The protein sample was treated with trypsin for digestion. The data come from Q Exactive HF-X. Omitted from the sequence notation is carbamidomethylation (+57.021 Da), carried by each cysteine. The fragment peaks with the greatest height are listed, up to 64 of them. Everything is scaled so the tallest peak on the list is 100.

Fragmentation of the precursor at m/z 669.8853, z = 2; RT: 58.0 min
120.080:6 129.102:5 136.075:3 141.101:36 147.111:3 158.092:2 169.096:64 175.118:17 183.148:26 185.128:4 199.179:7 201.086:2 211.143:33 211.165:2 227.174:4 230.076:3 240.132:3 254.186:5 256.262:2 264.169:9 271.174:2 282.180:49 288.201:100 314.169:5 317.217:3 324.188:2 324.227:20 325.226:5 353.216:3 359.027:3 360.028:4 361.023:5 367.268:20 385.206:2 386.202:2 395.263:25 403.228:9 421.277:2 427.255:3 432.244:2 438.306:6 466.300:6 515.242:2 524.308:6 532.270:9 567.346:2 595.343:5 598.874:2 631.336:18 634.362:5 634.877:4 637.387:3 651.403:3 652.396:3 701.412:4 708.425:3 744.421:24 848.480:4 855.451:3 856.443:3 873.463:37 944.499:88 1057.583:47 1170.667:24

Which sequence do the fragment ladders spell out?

The precursor at m/z 669.8853 with charge 2+ has a neutral mass of 1337.756 Da.

y ladder, starting at 19.018 for water plus a proton, read from the C-terminus:
y1 175.118: +156.100 = R
y2 288.201: +113.083 = L/I
y3 403.228: +115.027 = D
y4 532.270: +129.042 = E
y5 631.336: +99.066 = V
y6 744.421: +113.085 = L/I
y7 873.463: +129.042 = E
y8 944.499: +71.036 = A
y9 1057.583: +113.084 = L/I
y10 1170.667: +113.084 = L/I
Taking the last y ion from MH+ leaves 168.10 = maybe A + P; order not shown

b-ion ladder, read starting at the N-terminus, from a single proton (1.007):
b2 169.096: +168.089 = maybe A + P; order not shown
b3 282.180: +113.084 = L/I
b4 395.263: +113.083 = L/I
b5 466.300: +71.037 = A
b6 595.343: +129.043 = E
b7 708.425: +113.082 = L/I

Partial sequence: {168.089}LLAELVEDLR. L stands for leucine or isoleucine, which have the same mass.

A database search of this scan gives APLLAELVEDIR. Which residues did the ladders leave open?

AP weighs 168.090, for the gap of 168.089.
The whole peptide comes to 1337.755 Da, against 1337.756 measured.

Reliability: confident
Labelled peaks: 175.118 y1 | 288.201 y2 | 403.228 y3 | 532.270 y4 | 631.336 y5 | 744.421 y6 | 873.463 y7 | 944.499 y8 | 1057.583 y9 | 1170.667 y10 | 634.362 y11^2+ | 169.096 b2 | 282.180 b3 | 395.263 b4 | 466.300 b5 | 595.343 b6 | 708.425 b7 | 158.092 y1-NH3 | 271.174 y2-NH3 | 386.202 y3-NH3 | 515.242 y4-NH3 | 855.451 y7-H2O | 856.443 y7-NH3 | 264.169 b3-H2O | 141.101 a2 | 254.186 a3 | 367.268 a4 | 438.306 a5 | 567.346 a6 | 183.148 internal PL-CO | 185.128 internal LA | 199.179 internal LL-CO | 201.086 internal AE | 211.143 internal PL | 227.174 internal LL | 314.169 internal LAE | 324.227 internal PLL | 427.255 internal LLAE | 524.308 internal PLLAE | 637.387 internal PLLAEL